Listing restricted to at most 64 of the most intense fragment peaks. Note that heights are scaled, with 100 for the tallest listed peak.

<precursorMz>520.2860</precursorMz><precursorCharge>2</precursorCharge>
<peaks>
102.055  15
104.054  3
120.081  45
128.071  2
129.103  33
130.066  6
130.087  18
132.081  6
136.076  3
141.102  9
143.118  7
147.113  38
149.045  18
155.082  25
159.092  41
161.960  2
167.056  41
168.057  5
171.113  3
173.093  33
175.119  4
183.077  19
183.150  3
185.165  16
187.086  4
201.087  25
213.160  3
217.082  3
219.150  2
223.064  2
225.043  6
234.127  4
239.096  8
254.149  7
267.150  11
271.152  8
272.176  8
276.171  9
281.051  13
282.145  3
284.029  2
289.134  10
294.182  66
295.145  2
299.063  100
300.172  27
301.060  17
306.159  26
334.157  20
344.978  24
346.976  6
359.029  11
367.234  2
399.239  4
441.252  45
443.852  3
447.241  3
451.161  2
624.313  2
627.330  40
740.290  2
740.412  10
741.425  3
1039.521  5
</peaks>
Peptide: EAVIWFFK [99%]
Explained intensity: 61%; Bonds covered: 6 of 7; From protein: Transcription elongation factor GreA (greA, A0AA87NKW6); Location: 611-618; Measured neutral mass: 1038.557 Da
Marked peaks: 102.055 -> a1 | 120.081 -> imm F | 129.103 -> y1-H2O | 130.087 -> y1-NH3 | 143.118 -> internal AV-CO | 147.113 -> y1 | 159.092 -> imm W | 171.113 -> internal AV | 173.093 -> a2 | 183.077 -> b2-H2O | 185.165 -> internal VI-CO | 201.087 -> b2 | 213.160 -> internal VI | 267.150 -> internal FF-CO | 272.176 -> internal IW-CO | 276.171 -> y2-H2O | 282.145 -> b3-H2O | 294.182 -> y2 | 295.145 -> internal FF | 300.172 -> internal IW | 306.159 -> internal WF-CO | 334.157 -> internal WF | 399.239 -> internal VIW | 441.252 -> y3 | 447.241 -> internal IWF | 627.330 -> y4 | 740.412 -> y5

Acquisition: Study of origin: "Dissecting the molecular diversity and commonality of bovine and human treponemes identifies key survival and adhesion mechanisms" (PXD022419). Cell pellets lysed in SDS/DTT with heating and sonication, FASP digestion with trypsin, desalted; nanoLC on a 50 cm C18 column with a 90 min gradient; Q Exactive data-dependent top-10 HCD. Sample conditions: material: cell pellet. The peptides result from digestion with trypsin. Note that the instrument was Q Exactive.